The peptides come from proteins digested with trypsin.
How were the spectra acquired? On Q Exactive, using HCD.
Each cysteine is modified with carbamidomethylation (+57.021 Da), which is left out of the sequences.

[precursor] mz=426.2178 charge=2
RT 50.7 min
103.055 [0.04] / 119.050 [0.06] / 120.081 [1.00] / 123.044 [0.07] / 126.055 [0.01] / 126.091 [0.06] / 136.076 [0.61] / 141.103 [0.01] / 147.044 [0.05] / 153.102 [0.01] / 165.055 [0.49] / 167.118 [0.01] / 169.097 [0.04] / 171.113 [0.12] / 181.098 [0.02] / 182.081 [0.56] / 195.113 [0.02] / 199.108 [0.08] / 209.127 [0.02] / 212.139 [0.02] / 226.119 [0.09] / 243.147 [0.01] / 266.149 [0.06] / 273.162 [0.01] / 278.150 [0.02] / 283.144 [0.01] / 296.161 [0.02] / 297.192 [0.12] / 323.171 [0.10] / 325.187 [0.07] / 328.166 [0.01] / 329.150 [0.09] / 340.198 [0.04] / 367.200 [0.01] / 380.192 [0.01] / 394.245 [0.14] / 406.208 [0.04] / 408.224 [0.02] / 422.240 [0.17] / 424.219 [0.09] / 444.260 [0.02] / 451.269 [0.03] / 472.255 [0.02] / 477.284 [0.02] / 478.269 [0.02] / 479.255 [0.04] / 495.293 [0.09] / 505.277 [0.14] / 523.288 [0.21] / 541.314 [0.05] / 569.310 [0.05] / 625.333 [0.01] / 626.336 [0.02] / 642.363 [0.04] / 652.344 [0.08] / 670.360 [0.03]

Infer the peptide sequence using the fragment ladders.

From precursor m/z 426.2178 and charge 2+, the neutral mass comes to 850.421 Da.

b series, N-terminal end first, starting from the mass of a proton (1.007):
b2 199.108: +198.101 = a gap that may be P + T (this step gives no order)
b3 296.161: +97.053 = P
b4 367.200: +71.039 = A
b5 424.219: +57.019 = G
b6 523.288: +99.069 = V
b7 670.360: +147.072 = F
Between the last b ion and the whole peptide (MH+ - H2O): 163.06 = Y

That gives {198.101}PAGVFY; these steps do not settle the rest.

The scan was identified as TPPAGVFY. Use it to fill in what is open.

- TP: calculated 198.100, observed 198.101
The peptide's calculated mass is 850.423 Da.

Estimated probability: 0.99
Fragment ions: 182.081 y1 | 329.150 y2 | 199.108 b2 | 296.161 b3 | 367.200 b4 | 424.219 b5 | 523.288 b6 | 670.360 b7 | 181.098 b2-H2O | 278.150 b3-H2O | 406.208 b5-H2O | 505.277 b6-H2O | 652.344 b7-H2O | 171.113 a2 | 495.293 a6 | 642.363 a7 | 141.103 int(PA-CO) | 167.118 int(PP-CO) | 169.097 int(PA) | 195.113 int(PP) | 226.119 int(PAG) | 266.149 int(PPA) | 323.171 int(PPAG) | 325.187 int(PAGV) | 422.240 int(PPAGV) | 472.255 int(PAGVF) | 569.310 int(PPAGVF) | 120.081 immonium F | 136.076 immonium Y